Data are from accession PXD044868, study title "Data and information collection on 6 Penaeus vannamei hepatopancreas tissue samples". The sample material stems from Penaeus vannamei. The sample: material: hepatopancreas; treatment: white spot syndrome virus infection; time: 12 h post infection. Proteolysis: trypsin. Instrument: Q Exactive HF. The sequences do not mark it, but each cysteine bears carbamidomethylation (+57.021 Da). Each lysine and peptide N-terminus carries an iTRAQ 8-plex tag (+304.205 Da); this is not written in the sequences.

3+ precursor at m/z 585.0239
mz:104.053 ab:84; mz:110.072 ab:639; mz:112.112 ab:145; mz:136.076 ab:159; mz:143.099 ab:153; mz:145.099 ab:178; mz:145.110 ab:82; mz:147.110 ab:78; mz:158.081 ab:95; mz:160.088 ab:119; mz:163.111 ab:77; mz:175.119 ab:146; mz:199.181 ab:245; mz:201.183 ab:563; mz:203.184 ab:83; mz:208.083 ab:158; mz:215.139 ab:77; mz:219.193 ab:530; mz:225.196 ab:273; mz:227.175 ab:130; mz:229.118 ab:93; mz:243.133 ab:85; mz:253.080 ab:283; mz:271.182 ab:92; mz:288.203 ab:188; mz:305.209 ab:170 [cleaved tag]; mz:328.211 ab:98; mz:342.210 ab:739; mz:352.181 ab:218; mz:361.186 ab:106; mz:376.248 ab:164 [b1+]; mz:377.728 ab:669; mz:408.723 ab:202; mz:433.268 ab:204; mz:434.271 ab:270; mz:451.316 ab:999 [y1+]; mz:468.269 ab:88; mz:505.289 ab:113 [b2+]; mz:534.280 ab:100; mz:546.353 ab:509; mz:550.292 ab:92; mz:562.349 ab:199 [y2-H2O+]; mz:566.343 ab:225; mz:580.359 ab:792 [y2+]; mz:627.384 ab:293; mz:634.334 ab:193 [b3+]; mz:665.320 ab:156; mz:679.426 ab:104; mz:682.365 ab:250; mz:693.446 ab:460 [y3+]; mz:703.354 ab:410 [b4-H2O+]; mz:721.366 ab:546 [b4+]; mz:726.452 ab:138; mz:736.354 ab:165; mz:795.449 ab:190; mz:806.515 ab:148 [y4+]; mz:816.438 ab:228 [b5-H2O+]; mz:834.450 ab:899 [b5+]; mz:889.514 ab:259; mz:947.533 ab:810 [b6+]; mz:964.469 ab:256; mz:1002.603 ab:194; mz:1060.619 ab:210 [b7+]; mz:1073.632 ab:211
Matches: {"AEESLLLLEK": 0.99}
Modifications: only the fixed ones; Share of listed intensity explained: 38%; Backbone bonds with an ion: 9 of 9; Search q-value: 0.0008; Organism: Penaeus vannamei; Precursor neutral mass: 1752.050 Da; Residues the ladder does not order: none